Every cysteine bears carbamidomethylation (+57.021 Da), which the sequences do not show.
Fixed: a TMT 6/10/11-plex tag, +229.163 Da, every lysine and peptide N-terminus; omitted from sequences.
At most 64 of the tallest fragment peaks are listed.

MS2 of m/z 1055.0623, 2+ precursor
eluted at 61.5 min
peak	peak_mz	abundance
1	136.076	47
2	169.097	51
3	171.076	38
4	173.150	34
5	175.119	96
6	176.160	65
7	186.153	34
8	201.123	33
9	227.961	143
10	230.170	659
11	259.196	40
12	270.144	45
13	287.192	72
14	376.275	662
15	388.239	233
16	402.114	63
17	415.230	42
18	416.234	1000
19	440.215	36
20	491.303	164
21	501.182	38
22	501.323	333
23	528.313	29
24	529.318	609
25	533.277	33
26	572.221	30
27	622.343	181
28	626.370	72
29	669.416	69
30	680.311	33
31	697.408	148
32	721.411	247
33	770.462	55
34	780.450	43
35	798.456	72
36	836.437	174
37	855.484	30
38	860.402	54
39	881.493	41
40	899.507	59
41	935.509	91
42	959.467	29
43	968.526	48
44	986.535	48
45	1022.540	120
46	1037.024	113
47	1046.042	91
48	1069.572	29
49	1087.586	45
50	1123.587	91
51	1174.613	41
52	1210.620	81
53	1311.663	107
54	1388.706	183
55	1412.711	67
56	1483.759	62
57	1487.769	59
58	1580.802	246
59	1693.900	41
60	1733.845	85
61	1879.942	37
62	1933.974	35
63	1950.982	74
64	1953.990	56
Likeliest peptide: GELPATTSTSVDVMDK
Est. probability: 0.99
Calculated monoisotopic mass: 2108.1077 Da
Bond coverage: 15 of 15
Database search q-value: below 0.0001
Protein match: Eukaryotic translation initiation factor 3 subunit C (eIF3c, A1ZAX1)
Taxon: Drosophila melanogaster
Stretches of unproven order: none
Peak assignments: 376.275 -> y1 +K, 491.303 -> y2 +D, 622.343 -> y3 +M, 721.411 -> y4 +V, 836.437 -> y5 +D, 935.509 -> y6 +V, 1022.540 -> y7 +S, 1123.587 -> y8 +T, 1210.620 -> y9 +S, 1311.663 -> y10 +T, 1412.711 -> y11 +T, 1483.759 -> y12 +A, 1580.802 -> y13 +P, 1693.900 -> y14 +L, 287.192 -> b1 +G, 416.234 -> b2 +E, 529.318 -> b3 +L, 626.370 -> b4 +P, 697.408 -> b5 +A, 798.456 -> b6 +T, 899.507 -> b7 +T, 986.535 -> b8 +S, 1087.586 -> b9 +T, 1174.613 -> b10 +S, 1388.706 -> b12 +VD, 1487.769 -> b13 +V, 1733.845 -> b15 +MD, 780.450 -> b6-H2O, 881.493 -> b7-H2O, 968.526 -> b8-H2O, 1069.572 -> b9-H2O, 259.196 -> a1, 388.239 -> a2, 501.323 -> a3, 669.416 -> a5, 770.462 -> a6, 169.097 -> int PA, 270.144 -> int PAT, 230.170 -> cleaved tag

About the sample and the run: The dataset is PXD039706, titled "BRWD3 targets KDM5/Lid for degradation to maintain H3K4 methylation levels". Species sampled: Drosophila melanogaster. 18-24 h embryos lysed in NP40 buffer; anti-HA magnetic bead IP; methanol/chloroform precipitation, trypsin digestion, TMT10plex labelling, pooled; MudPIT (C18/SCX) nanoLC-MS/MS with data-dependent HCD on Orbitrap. Recorded for this sample: material: embryos; time: 18-24 h after egg laying; extract: anti-HA immunoprecipitation; mixed conditions: BRWD3-HA IP and Oregon-R control IP, 3 replicates each. The digestion used trypsin. MS/MS on Orbitrap Fusion, fragmentation by HCD.